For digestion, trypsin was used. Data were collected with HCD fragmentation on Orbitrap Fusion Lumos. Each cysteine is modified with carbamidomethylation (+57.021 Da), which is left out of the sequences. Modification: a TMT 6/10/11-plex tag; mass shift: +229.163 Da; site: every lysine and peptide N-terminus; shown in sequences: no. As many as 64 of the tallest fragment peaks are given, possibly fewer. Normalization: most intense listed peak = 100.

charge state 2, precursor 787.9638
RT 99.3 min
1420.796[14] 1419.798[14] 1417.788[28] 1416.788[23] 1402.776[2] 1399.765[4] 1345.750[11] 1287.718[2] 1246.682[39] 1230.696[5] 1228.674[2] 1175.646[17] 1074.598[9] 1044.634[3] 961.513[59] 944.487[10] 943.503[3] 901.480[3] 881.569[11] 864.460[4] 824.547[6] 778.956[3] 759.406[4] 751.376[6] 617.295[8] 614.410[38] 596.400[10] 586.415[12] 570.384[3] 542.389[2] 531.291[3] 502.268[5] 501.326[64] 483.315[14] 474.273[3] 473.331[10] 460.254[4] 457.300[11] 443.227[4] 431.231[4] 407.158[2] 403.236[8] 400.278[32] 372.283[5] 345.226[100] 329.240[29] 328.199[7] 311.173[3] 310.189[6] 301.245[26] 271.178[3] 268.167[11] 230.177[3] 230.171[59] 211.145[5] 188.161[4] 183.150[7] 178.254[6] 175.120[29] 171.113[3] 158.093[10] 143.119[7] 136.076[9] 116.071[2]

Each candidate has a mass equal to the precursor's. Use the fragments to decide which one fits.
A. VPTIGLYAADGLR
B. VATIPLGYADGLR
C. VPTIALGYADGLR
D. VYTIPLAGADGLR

VATIPLGYADGLR, candidate B.

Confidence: very high, 99%
What each peak is: imm Y (136.076), LG-CO internal (143.119), y_1-NH3 (158.093), LG internal (171.113), y_1 (175.120), IP-CO internal (183.150), IP internal (211.145), cleaved tag (230.171), PLG internal (268.167), y_2-NH3 (271.178), a_1 (301.245), y_3-NH3 (328.199), b_1 (329.240), y_3 (345.226), a_2 (372.283), b_2 (400.278), GYAD internal (407.158), PLGY internal (431.231), y_4-NH3 (443.227), y_4 (460.254), a_3 (473.331), b_3-H2O (483.315), b_3 (501.326), PLGYA internal (502.268), y_5 (531.291), a_4 (586.415), b_4-H2O (596.400), b_4 (614.410), PLGYAD internal (617.295), y_7 (751.376), prec-H2O 2+ (778.956), b_6 (824.547), y_8 (864.460), b_7 (881.569), y_9-H2O (943.503), y_9-NH3 (944.487), y_9 (961.513), b_8 (1044.634), y_10 (1074.598), y_11 (1175.646), y_12-H2O (1228.674), b_10 (1230.696), y_12 (1246.682), b_11 (1287.718)